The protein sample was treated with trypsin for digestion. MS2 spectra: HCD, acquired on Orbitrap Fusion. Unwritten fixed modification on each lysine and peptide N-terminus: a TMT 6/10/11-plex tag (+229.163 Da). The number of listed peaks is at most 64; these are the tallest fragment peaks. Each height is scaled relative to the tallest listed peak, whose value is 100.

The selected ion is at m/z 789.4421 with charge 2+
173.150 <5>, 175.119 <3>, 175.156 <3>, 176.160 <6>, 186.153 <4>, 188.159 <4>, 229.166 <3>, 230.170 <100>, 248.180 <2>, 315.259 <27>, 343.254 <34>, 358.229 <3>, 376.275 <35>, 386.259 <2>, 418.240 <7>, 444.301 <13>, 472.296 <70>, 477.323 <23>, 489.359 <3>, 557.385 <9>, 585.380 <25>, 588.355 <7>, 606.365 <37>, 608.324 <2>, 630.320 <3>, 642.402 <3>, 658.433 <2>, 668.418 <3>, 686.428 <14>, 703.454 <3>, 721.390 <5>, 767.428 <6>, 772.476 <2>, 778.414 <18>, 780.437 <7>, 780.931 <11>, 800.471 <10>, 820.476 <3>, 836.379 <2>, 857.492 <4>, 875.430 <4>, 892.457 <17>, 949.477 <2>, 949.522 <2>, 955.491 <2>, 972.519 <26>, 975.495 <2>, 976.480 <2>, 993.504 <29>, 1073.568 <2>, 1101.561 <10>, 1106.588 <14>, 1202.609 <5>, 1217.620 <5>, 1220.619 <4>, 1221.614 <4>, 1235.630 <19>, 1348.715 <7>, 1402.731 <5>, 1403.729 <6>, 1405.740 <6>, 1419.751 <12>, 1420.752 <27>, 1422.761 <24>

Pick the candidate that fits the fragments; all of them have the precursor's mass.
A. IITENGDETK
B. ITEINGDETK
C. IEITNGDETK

Answer: C

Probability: 0.99
Ions assigned:
* 376.275 = y1
* 477.323 = y2
* 606.365 = y3
* 721.390 = y4
* 778.414 = y5
* 892.457 = y6
* 993.504 = y7
* 1106.588 = y8
* 1235.630 = y9
* 343.254 = b1
* 472.296 = b2
* 585.380 = b3
* 686.428 = b4
* 800.471 = b5
* 857.492 = b6
* 972.519 = b7
* 1101.561 = b8
* 1202.609 = b9
* 588.355 = y3-H2O
* 875.430 = y6-NH3
* 975.495 = y7-H2O
* 976.480 = y7-NH3
* 1217.620 = y9-H2O
* 668.418 = b4-H2O
* 955.491 = b7-NH3
* 315.259 = a1
* 444.301 = a2
* 557.385 = a3
* 658.433 = a4
* 772.476 = a5
* 1073.568 = a8
* 780.437 = p-H2O^2
* 780.931 = p-NH3^2
* 230.170 = cleaved tag